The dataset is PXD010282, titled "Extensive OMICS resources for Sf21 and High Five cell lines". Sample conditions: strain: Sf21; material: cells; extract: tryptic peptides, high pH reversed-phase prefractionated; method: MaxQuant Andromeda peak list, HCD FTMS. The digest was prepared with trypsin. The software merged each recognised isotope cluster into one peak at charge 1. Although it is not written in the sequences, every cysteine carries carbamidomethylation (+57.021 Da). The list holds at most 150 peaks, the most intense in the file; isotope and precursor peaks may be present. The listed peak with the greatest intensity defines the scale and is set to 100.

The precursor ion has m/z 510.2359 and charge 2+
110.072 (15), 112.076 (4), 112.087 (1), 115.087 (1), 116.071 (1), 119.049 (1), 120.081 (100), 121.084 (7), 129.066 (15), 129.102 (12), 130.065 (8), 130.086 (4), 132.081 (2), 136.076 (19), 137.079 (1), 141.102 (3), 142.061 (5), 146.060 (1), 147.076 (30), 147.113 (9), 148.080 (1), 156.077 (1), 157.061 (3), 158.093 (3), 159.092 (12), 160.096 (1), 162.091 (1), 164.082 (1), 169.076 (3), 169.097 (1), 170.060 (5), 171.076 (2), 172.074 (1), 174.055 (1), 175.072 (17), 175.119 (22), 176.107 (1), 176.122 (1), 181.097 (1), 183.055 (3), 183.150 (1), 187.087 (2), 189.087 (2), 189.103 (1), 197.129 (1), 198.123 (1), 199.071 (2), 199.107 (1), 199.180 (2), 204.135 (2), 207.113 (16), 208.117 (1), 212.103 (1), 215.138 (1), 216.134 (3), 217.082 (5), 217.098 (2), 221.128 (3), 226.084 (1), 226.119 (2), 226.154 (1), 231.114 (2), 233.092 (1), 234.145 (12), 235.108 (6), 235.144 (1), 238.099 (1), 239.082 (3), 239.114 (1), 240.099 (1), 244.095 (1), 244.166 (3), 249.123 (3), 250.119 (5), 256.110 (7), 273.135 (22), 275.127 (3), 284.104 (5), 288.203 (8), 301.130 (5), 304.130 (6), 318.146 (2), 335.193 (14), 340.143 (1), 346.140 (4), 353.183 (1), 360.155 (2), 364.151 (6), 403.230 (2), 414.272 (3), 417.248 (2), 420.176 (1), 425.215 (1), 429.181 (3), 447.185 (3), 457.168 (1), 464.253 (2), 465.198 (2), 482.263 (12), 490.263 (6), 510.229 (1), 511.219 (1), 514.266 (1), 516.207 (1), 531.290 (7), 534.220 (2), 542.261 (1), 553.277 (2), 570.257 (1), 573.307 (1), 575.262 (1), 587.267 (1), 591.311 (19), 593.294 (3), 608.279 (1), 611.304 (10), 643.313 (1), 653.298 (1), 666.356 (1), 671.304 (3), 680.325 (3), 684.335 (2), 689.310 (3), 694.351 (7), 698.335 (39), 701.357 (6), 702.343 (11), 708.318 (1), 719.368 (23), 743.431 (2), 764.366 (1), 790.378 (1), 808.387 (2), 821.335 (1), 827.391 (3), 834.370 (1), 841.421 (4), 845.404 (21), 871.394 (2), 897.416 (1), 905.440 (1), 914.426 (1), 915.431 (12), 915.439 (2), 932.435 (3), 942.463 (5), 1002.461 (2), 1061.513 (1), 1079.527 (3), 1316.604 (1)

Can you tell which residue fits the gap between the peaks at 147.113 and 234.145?
Gap 87.032: serine (S), residue mass 87.032.

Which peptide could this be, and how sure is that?
SSFSEFTSK, probability 0.99

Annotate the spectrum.
120.081 is imm F, 121.084 is imm F 13C, 129.102 is y1-H2O, 130.086 is y1-NH3, 147.076 is a2, 147.113 is y1, 148.080 is a2 13C, 157.061 is b2-H2O, 171.076 is int(TS-H2O), 175.072 is b2, 189.087 is int(TS), 199.071 is int(SE-H2O), 207.113 is int(SF-CO), 208.117 is int(SF-CO) 13C, 216.134 is y2-H2O, 217.082 is int(SE), 217.098 is int(SF-H2O), 221.128 is int(FT-CO), 231.114 is int(FT-H2O), 234.145 is y2, 235.108 is int(SF), 249.123 is int(FT), 304.130 is b3-H2O, 335.193 is y3, 346.140 is int(FSE-H2O), 364.151 is int(FSE), 464.253 is y4-H2O, 465.198 is int(SEFT), 482.263 is y4, 511.219 is int(FSEF), 593.294 is y5-H2O, 611.304 is y5, 680.325 is y6-H2O, 698.335 is y6, 827.391 is y7-H2O, 845.404 is y7, 914.426 is y8-H2O, 932.435 is y8